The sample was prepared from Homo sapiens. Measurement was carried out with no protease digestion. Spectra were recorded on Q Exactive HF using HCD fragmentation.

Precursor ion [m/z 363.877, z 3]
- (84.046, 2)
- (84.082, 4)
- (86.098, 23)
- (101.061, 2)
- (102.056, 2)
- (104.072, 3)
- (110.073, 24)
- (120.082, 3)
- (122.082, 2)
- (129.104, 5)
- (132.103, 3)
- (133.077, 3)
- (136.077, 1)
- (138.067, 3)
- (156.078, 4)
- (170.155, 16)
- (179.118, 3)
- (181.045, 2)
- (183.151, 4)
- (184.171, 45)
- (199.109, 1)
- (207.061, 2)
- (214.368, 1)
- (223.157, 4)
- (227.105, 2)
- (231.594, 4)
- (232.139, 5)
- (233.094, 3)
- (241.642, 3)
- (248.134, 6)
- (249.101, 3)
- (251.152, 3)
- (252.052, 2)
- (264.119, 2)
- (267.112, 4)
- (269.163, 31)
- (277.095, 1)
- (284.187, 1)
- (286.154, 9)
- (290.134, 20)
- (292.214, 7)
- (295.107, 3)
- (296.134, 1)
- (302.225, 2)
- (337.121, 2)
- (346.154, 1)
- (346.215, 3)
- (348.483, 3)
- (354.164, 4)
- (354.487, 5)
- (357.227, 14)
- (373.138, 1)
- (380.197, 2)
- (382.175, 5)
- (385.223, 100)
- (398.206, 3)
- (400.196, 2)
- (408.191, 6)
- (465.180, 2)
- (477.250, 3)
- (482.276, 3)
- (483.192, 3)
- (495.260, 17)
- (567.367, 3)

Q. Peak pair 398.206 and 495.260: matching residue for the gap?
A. The step is 97.054; proline (P) has residue mass 97.053 and matches it.

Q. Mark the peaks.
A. 132.103 [y(1)], 269.163 [y(2)], 398.206 [y(3)], 495.260 [y(4)], 248.134 [y(4) 2+], 286.154 [b(2)], 385.223 [b(3)], 482.276 [b(4)], 241.642 [b(4) 2+], 251.152 [y(2)-H2O], 380.197 [y(3)-H2O], 477.250 [y(4)-H2O], 357.227 [a(3)], 199.109 [int PE-CO], 227.105 [int PE], 249.101 [int EH-H2O], 267.112 [int EH], 84.046 [immonium E-H2O], 86.098 [immonium L/I], 102.056 [immonium E], 110.073 [immonium H]

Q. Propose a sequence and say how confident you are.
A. REVPIPEHI [99%]

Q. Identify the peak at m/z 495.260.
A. m/z 495.260 is identified as y(4), representing the last 4 residues (PEHI), charge 1+.